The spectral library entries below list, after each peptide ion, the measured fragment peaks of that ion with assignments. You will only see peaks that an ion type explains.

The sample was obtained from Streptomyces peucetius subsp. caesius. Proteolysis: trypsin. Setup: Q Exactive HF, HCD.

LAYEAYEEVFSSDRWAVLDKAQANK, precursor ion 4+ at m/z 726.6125
Masse 244.128 Int. 9 (y2-NH3)
Masse 261.156 Int. 19 (y2)
Masse 330.185 Int. 9 (b3-H2O)
Masse 332.193 Int. 22 (y3)
Masse 346.138 Int. 10 (int. AYE-H2O)
Masse 348.190 Int. 17 (b3)
Masse 358.163 Int. 12 (int. EEV)
Masse 364.150 Int. 100 (int. AYE)
Masse 422.155 Int. 40 (int. YEE)
Masse 435.188 Int. 12 (int. AYEA)
Masse 443.224 Int. 12 (y4-NH3)
Masse 444.252 Int. 9 (y8²⁺)
Masse 460.253 Int. 20 (y4)
Masse 477.236 Int. 9 (b4)
Masse 514.264 Int. 8 (y5-NH3)
Masse 531.289 Int. 22 (y5)
Masse 642.364 Int. 9 (y6-NH3)
Masse 659.381 Int. 48 (y6)
Masse 700.388 Int. 18 (y12²⁺)
Masse 774.404 Int. 34 (y7)
Masse 801.416 Int. 14 (y14²⁺)
Masse 836.427 Int. 18 (y15-NH3²⁺)
Masse 844.938 Int. 31 (y15²⁺)
Masse 845.439 Int. 40 (y15²⁺+i)
Masse 887.487 Int. 26 (y8)
Masse 909.965 Int. 13 (y16-NH3²⁺)
Masse 918.474 Int. 67 (y16²⁺)
Masse 968.016 Int. 40 (y17²⁺)
Masse 986.564 Int. 14 (y9)
Masse 1023.521 Int. 12 (y18-H2O²⁺)
Masse 1032.530 Int. 39 (y18²⁺)
Masse 1088.544 Int. 13 (y19-NH3²⁺)
Masse 1097.068 Int. 37 (y19²⁺)
Masse 1178.579 Int. 37 (y20²⁺)
Masse 1214.095 Int. 18 (y21²⁺)
Est. probability: 0.99

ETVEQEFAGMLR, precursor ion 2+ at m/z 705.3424
Masse 101.072 Int. 18 (immonium Q)
Masse 102.055 Int. 11 (a1)
Masse 120.081 Int. 24 (immonium F)
Masse 129.066 Int. 12 (int. AG)
Masse 158.094 Int. 7 (y1-NH3)
Masse 173.130 Int. 12 (int. TV-CO)
Masse 175.119 Int. 56 (y1)
Masse 183.112 Int. 5 (int. TV-H2O)
Masse 201.123 Int. 18 (int. TV)
Masse 203.104 Int. 14 (a2)
Masse 213.087 Int. 77 (b2-H2O)
Masse 229.118 Int. 35 (int. VE)
Masse 231.098 Int. 30 (b2)
Masse 240.099 Int. 30 (int. EQ-H2O)
Masse 258.109 Int. 24 (int. EQ)
Masse 260.108 Int. 6 (int. AGM)
Masse 271.177 Int. 10 (y2-NH3)
Masse 288.203 Int. 16 (y2)
Masse 312.155 Int. 44 (b3-H2O)
Masse 330.168 Int. 6 (b3)
Masse 419.245 Int. 9 (y3)
Masse 441.200 Int. 11 (b4-H2O)
Masse 467.235 Int. 7 (y8-H2O²⁺)
Masse 476.268 Int. 56 (y4)
Masse 547.304 Int. 67 (y5)
Masse 694.370 Int. 100 (y6)
Masse 805.399 Int. 10 (y7-H2O)
Masse 823.415 Int. 84 (y7)
Masse 933.458 Int. 11 (y8-H2O)
Masse 934.445 Int. 19 (y8-NH3)
Masse 951.475 Int. 72 (y8)
Masse 1062.506 Int. 18 (y9-H2O)
Masse 1080.516 Int. 83 (y9)
Masse 1179.585 Int. 21 (y10)
Est. probability: 0.99

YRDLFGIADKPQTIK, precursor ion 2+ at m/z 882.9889
Masse 129.102 Int. 17 (y1-H2O)
Masse 130.087 Int. 6 (y1-NH3)
Masse 136.076 Int. 14 (immonium Y)
Masse 147.113 Int. 13 (y1)
Masse 226.119 Int. 26 (int. PQ)
Masse 226.155 Int. 4 (int. KP)
Masse 242.150 Int. 8 (int. GIA)
Masse 260.198 Int. 6 (y2)
Masse 303.145 Int. 14 (b2-NH3)
Masse 309.157 Int. 16 (int. PQT-H2O)
Masse 320.171 Int. 6 (b2)
Masse 327.166 Int. 17 (int. PQT)
Masse 361.245 Int. 19 (y3)
Masse 418.172 Int. 5 (b3-NH3)
Masse 435.197 Int. 15 (b3)
Masse 489.305 Int. 4 (y4)
Masse 548.283 Int. 8 (b4)
Masse 568.345 Int. 15 (y5-H2O)
Masse 586.356 Int. 56 (y5)
Masse 667.356 Int. 5 (a5)
Masse 695.354 Int. 14 (b5)
Masse 696.450 Int. 6 (y6-H2O)
Masse 714.452 Int. 41 (y6)
Masse 744.888 Int. 7 (b13-NH3²⁺)
Masse 752.377 Int. 10 (b6)
Masse 800.927 Int. 8 (b14-H2O²⁺)
Masse 809.937 Int. 17 (b14²⁺)
Masse 829.473 Int. 5 (y7)
Masse 837.458 Int. 14 (a7)
Masse 865.441 Int. 36 (b7)
Masse 873.983 Int. 29 (parent-H2O²⁺)
Masse 900.520 Int. 9 (y8)
Masse 1051.522 Int. 100 (b9)
Masse 1070.610 Int. 5 (y10)
Masse 1179.618 Int. 60 (b10)
Masse 1330.779 Int. 4 (y12)
Masse 1404.740 Int. 6 (b12)
Masse 1488.775 Int. 4 (b13-NH3)
Est. probability: 0.99